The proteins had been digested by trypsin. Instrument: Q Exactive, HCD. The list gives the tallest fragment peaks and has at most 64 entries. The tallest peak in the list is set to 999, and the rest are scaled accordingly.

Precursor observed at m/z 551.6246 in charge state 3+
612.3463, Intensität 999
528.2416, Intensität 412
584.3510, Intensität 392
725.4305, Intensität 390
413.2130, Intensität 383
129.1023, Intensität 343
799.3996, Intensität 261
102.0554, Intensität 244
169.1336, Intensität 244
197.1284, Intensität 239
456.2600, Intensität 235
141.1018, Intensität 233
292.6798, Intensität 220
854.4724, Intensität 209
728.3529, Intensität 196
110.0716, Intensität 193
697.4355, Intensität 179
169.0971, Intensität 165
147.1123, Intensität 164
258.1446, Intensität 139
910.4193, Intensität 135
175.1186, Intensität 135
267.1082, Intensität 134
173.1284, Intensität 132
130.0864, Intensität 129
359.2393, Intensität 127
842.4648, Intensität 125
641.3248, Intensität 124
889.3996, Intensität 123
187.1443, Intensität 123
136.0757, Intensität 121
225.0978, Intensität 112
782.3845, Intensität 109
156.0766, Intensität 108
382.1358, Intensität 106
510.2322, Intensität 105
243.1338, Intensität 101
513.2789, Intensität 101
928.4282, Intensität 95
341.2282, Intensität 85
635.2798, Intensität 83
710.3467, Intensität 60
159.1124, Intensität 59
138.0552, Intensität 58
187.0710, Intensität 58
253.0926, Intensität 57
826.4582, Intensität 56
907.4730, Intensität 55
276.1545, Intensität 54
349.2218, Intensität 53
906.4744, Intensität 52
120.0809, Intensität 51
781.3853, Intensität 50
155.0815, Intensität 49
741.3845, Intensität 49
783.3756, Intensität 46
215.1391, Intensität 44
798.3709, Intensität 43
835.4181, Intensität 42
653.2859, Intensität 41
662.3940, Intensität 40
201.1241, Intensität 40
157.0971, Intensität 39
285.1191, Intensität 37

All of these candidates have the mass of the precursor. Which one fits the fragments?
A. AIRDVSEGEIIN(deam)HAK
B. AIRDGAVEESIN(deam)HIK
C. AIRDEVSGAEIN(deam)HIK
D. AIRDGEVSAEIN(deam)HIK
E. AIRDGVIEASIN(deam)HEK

The answer is AIRDGVIEASIN(deam)HEK, option E.

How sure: very strong
Peak assignments:
102.0554 E immonium
110.0716 H immonium
129.1023 y1-H2O
130.0864 y1-NH3
147.1123 y1
157.0971 GV internal
173.1284 SI-CO internal
201.1241 SI internal
215.1391 IE-CO internal
225.0978 N(deam)H-CO internal
243.1338 IE internal
253.0926 N(deam)H internal
258.1446 y2-H2O
267.1082 HE internal
276.1545 y2
341.2282 b3
382.1358 N(deam)HE internal
413.2130 y3
456.2600 b4
510.2322 y4-H2O
513.2789 b5
528.2416 y4
584.3510 a6
612.3463 b6
641.3248 y5
697.4355 a7
710.3467 y6-H2O
725.4305 b7
728.3529 y6
781.3853 y7-H2O
799.3996 y7
854.4724 b8
910.4193 y8-H2O
928.4282 y8